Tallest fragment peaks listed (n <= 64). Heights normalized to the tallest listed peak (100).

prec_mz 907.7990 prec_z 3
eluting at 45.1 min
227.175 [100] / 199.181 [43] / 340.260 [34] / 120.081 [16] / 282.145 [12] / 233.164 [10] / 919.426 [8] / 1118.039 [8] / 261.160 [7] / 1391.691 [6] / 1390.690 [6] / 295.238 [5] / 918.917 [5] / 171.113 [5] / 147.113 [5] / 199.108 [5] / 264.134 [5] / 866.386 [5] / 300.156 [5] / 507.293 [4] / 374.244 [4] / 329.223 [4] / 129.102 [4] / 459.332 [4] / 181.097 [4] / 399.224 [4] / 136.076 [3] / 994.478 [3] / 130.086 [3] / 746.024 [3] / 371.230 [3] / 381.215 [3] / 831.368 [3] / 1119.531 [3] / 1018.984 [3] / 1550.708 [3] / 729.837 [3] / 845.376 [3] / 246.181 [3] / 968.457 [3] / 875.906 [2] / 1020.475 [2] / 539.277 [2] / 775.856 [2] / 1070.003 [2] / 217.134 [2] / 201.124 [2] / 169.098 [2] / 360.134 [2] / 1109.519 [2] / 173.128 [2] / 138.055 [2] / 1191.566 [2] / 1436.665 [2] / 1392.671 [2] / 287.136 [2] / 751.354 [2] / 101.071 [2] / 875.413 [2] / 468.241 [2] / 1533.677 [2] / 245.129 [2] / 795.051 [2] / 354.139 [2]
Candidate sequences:
1. ILLFPTTVSAQC(cam)PAEVKDEDNFVK, 0.99
Mods: carbamidomethylation on C12
Elemental formula: C122H193N29O39S
Precursor error: +0.8 ppm
Backbone bonds with an ion: 15 of 23
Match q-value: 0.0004
Species: Salmo salar
Observed mass: 2720.375 Da
Order not fixed by the main ion series: P5-T6, A10-Q11, P13-V16, E19-D20, N21-F22
Peak assignments:
mz,ion
147.11,y1
246.18,y2
507.29,y4
751.35,y6
866.39,y7
994.48,y8
1390.69,y12
1550.71,y13
775.86,y13^2
875.41,y15^2
918.92,y16^2
968.46,y17^2
1018.98,y18^2
1118.04,y20^2
1191.57,y21^2
227.18,b2
340.26,b3
129.10,y1-H2O
130.09,y1-NH3
1533.68,y13-NH3
831.37,y14-NH3^2
1109.52,y20-NH3^2
199.18,a2
169.10,internal PA
171.11,internal PT-CO
173.13,internal TV-CO
181.10,internal PT-H2O
199.11,internal PT
201.12,internal TV
217.13,internal FP-CO
233.16,internal LF-CO
245.13,internal FP
261.16,internal LF
282.15,internal PTT-H2O
287.14,internal SAQ
300.16,internal PTT
360.13,internal AQC(cam)
374.24,internal LLF
399.22,internal PTTV
101.07,imm Q
120.08,imm F
875.91,y15^2 iso1
919.43,y16^2 iso1
1391.69,y12 iso1

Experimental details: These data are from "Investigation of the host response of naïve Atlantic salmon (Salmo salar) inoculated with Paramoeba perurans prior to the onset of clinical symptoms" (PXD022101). Organism(s): Salmo salar. Protease for the digest: trypsin. The fragmentation method was HCD, and the measurements were made on Q Exactive.